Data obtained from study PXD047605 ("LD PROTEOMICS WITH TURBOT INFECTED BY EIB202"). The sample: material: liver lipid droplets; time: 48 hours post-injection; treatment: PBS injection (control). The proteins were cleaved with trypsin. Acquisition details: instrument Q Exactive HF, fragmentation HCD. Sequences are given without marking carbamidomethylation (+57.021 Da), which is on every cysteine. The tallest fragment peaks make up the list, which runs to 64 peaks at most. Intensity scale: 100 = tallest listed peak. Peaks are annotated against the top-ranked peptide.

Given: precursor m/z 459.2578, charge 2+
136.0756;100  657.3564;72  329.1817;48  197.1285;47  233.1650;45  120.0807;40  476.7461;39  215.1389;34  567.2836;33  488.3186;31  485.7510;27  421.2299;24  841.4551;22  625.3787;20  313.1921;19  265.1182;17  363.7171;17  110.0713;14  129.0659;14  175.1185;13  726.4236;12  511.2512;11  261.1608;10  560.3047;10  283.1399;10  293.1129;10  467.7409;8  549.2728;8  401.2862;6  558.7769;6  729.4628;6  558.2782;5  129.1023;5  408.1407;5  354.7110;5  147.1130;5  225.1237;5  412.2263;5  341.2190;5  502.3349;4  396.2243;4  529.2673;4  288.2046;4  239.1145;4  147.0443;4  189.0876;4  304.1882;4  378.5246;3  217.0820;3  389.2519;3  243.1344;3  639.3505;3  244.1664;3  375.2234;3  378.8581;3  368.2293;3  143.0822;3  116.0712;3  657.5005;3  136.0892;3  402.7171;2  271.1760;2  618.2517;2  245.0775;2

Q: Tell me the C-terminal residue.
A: Lysine (K)

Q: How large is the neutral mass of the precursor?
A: It is 916.501 Da, since (m/z − 1.00728) × 2 gives that value.

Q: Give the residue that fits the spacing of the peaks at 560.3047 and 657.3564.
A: For a gap of 97.0517, the match is proline (P), with residue mass 97.0528.

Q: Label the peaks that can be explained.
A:
m/z 147.1130: y1
m/z 375.2234: y3
m/z 560.3047: y5
m/z 657.3564: y6
m/z 329.1817: y6++
m/z 402.7171: y7++
m/z 261.1608: b2
m/z 129.1023: y1-H2O
m/z 639.3505: b6-NH3
m/z 233.1650: a2
m/z 283.1399: internal PGQ
m/z 396.2243: internal PGQL
m/z 511.2512: internal PGQLD
m/z 120.0807: imm(F)

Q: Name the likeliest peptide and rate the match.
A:
  LFPGQLDK	99%
Probably co-isolated: EIYEDTHSLLR [z=3] - y1 175.1185, b2 243.1344, y2 288.2046, y3 401.2862, y4 488.3186, y5 625.3787, y6 726.4236, y7 841.4551